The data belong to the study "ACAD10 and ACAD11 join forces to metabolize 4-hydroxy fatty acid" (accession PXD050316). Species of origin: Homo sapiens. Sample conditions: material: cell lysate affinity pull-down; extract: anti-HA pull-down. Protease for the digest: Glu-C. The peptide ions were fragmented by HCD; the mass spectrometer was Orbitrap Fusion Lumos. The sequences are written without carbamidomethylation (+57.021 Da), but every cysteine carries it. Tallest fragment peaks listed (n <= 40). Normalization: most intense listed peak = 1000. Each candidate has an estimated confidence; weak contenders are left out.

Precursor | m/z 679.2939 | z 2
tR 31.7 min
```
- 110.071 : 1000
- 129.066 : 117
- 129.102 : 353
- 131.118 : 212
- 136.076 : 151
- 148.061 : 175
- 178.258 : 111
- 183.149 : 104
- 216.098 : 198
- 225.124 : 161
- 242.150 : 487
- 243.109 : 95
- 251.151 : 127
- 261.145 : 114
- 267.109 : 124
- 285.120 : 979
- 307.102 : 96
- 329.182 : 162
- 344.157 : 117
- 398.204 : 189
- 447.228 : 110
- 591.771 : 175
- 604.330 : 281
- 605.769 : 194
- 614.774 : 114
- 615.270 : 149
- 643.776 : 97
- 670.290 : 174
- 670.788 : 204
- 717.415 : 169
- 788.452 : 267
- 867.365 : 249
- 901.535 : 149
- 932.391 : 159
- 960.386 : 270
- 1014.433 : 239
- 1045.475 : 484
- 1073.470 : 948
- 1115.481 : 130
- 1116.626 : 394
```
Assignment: none found